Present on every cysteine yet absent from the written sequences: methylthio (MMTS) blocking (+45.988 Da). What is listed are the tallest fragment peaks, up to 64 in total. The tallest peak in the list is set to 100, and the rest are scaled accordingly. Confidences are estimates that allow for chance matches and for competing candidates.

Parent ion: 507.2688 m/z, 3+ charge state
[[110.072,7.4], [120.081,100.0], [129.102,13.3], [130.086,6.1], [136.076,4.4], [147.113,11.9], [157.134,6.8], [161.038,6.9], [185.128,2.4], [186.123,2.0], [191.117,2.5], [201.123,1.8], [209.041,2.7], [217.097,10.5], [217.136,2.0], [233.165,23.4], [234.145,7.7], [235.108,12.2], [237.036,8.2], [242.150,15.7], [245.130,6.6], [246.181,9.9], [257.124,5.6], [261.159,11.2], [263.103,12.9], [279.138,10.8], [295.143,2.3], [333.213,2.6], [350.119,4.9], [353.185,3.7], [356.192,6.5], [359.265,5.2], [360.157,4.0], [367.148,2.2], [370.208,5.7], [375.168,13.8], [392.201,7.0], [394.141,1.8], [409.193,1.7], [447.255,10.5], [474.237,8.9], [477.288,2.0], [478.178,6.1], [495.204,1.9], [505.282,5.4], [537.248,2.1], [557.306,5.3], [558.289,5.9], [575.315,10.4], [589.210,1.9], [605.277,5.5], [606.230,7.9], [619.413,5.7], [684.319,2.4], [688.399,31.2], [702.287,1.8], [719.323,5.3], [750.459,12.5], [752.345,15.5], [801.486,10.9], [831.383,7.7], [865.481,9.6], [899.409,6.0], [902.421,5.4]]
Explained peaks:
y6 688.399
y1-H2O 129.102
y1 147.113
y7 801.486
y4 447.255
y5 575.315
b2 237.036
y2 234.145
int(LQN) 356.192
y1-NH3 130.086
b4 478.178
y5-NH3 558.289
int(LQQ) 370.208
y5-H2O 557.306
b6 719.323
b3 350.119
a2 209.041
y3 333.213
b5-NH3 589.210
First choice: SCLQQLILQNVSK
How sure: 0.99
Modified residues: only the fixed ones | Elemental formula: C64H114N18O20S2 | Monoisotopic mass: 1518.7898 Da | Backbone bonds with an ion: 10 of 12 | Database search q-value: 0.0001 | From protein: ADP-ribosylation factor guanine nucleotide-exchange factor SEC7 (SEC7, P11075) | Location: 1662-1674 | Organism: Saccharomyces cerevisiae | Measured neutral mass: 1518.785 Da | Stretches of unproven order: S1-C2, Q5-L6

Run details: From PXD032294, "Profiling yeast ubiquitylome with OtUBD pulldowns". Source species: Saccharomyces cerevisiae. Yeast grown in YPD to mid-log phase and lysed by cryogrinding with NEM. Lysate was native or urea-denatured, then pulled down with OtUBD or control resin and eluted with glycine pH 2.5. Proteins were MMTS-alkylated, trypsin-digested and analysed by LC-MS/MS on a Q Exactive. Sample details: material: whole cell lysate, affinity pulldown eluate; medium: YPD; time: mid-exponential phase. The digesting enzyme was trypsin. Instrument of acquisition: Q Exactive.